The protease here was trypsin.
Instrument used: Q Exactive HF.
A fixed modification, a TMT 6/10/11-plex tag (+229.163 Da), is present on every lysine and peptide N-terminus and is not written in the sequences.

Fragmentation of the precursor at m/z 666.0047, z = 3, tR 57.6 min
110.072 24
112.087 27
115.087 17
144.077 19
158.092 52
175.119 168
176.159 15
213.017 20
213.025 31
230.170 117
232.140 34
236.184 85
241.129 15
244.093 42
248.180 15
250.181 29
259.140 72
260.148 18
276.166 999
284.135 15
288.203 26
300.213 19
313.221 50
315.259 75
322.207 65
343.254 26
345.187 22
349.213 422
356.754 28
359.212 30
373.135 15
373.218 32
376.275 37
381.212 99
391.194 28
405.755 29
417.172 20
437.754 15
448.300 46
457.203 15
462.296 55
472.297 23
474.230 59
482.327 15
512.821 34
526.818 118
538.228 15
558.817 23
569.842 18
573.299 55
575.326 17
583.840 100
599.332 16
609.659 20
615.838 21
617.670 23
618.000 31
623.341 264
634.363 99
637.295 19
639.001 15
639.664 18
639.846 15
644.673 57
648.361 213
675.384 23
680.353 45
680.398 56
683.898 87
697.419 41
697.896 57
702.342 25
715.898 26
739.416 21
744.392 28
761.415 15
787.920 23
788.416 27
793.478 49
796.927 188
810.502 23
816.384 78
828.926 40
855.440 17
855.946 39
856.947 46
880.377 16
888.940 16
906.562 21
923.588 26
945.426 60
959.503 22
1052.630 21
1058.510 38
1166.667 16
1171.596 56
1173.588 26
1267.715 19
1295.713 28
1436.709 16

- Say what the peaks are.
  175.119 (y1 +R) | 276.166 (y2 +T) | 391.194 (y3 +D) | 538.228 (y4 +M[Oxidation]) | 637.295 (y5 +V) | 880.377 (y7 +NE) | 343.254 (b1 +I) | 250.181 (b2^2 +R) | 761.415 (b4 +M[Oxidation]D) | 381.212 (b4^2) | 437.754 (b5^2 +I) | 558.817 (b7^2 +LE) | 615.838 (b8^2 +N) | 680.353 (b9^2 +E) | 158.092 (y1-NH3) | 259.140 (y2-NH3) | 474.230 (y4-CH4SO) | 573.299 (y5-CH4SO) | 702.342 (y6-CH4SO) | 816.384 (y7-CH4SO) | 945.426 (y8-CH4SO) | 1058.510 (y9-CH4SO) | 1171.596 (y10-CH4SO) | 482.327 (b2-NH3) | 697.419 (b4-CH4SO) | 744.392 (b4-NH3) | 810.502 (b5-CH4SO) | 923.588 (b6-CH4SO) | 1052.630 (b7-CH4SO) | 1166.667 (b8-CH4SO) | 1295.713 (b9-CH4SO) | 315.259 (a1) | 644.673 (prec-CH4SO^3) | 373.135 (int. ENE) | 112.087 (R-NH3 immonium) | 230.170 (cleaved tag)

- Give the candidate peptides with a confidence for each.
  IRM[Oxidation]DILENEVM[Oxidation]DTR (very high, 99%)